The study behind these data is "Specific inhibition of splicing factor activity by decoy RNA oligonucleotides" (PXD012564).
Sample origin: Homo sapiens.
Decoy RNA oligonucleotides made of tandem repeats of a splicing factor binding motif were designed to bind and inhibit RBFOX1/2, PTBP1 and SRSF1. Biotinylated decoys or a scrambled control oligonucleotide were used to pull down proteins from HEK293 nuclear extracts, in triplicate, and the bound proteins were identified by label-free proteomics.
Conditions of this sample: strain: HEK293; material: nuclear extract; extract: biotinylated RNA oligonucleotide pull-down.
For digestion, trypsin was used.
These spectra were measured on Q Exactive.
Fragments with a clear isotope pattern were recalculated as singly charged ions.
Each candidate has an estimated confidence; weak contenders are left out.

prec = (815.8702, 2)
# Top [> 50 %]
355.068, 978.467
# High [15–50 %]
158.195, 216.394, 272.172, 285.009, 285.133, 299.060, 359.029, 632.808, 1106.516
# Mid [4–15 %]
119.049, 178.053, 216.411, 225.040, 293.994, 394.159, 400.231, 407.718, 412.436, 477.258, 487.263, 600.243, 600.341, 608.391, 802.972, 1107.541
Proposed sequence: YETMQC(+57.02)FALSQPR
Match confidence: 99%
Alternative assignments: none
Mods: carbamidomethylation on C6
Molecular formula: C70H107N19O22S2
Theoretical neutral mass: 1629.7279 Da
Matched intensity: 24%
Bond coverage: 6 of 12
Protein: Nuclear receptor coactivator 3 (NCOA3, Q9Y6Q9)
Marked peaks: 272.172 = y2; 394.159 = b3; 400.231 = y3; 487.263 = y4; 600.341 = y5; 978.467 = y8